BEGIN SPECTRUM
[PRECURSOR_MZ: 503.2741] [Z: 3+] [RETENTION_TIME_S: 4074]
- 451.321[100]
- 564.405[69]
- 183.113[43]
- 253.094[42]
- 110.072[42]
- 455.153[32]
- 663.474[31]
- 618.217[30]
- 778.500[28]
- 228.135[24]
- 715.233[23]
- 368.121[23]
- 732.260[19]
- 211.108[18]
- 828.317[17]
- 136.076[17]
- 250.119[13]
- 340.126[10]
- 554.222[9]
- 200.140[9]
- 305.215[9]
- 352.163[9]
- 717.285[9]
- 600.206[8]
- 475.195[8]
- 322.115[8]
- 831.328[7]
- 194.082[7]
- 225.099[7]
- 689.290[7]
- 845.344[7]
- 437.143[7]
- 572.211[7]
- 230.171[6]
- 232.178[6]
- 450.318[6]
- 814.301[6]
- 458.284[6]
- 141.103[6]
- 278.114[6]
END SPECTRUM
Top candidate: LNYSDHDVIK(tmtpro), 0.99
Modified residues: a TMTpro tag on K10
Taxon: Mus musculus
Precursor neutral mass: 1506.800 Da
Order taken from the database: L1-N2, Y3-D5
Assignments:
451.321	y1
564.405	y2
253.094	int. DH
110.072	imm. H
455.153	int. SDHD
663.474	y3
778.500	y4
228.135	b2
368.121	int. DHD
211.108	b2-NH3
828.317	b7-NH3
136.076	imm. Y
250.119	int. NY-CO
340.126	int. SDH
200.140	a2
305.215	tag ion
352.163	int. HDV
322.115	int. SDH-H2O
225.099	int. DH-CO
845.344	b7
458.284	y5++
278.114	int. NY

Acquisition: In terms of species, the sample is from Mus musculus. The study asks whether chronic fluoxetine treatment in young adulthood changes the synaptic proteome of the cerebral cortex in the Ts65Dn Down syndrome mouse model compared with euploid littermates. Male trisomic and euploid mice received fluoxetine or water from 28 to 88 days of age (4 per group), and synaptic fractions were compared by multiplexed quantitative proteomics. Digested with trypsin. What were the spectra measured on? Orbitrap Fusion.